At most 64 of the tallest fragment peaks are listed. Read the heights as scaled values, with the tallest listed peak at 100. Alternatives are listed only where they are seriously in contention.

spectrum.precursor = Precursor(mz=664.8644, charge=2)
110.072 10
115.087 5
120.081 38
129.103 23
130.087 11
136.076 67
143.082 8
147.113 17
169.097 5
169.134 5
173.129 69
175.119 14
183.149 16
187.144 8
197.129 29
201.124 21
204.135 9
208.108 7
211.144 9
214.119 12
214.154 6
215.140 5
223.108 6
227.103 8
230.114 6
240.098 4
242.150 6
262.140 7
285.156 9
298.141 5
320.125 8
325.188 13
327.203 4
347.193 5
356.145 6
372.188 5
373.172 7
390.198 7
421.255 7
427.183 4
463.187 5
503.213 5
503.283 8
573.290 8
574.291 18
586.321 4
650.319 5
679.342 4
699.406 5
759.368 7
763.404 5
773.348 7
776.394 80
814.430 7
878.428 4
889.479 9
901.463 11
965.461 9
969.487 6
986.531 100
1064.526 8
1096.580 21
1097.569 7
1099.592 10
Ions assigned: [(175.119, "y1 +R"), (421.255, "y3 +FV"), (679.342, "y5 +EE"), (776.394, "y6 +P"), (889.479, "y7 +I"), (986.531, "y8 +P"), (215.140, "b2 +LT"), (759.368, "y6-NH3"), (1096.580, "y9-H2O"), (1097.569, "y9-NH3"), (197.129, "b2-H2O"), (325.188, "b3-H2O"), (187.144, "a2"), (183.149, "internal-PI-CO"), (211.144, "internal-PI"), (227.103, "internal-PE"), (230.114, "internal-TQ"), (356.145, "internal-PEE"), (503.213, "internal-PEEF"), (120.081, "immonium F")]
Putative peptide: LTQPIPEEFVR
Certainty: 99%
Not ruled out: none
PTMs: none; Error: +0.5 ppm; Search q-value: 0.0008

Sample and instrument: Species in the dataset: Spodoptera frugiperda and Trichoplusia ni. Sample conditions: strain: Sf21; material: cells; extract: tryptic peptides, high pH reversed-phase prefractionated; method: MaxQuant Andromeda peak list, HCD FTMS. Proteolysis: trypsin. The peak lists were processed by MaxQuant, which moves fragments of known charge to their 1+ m/z.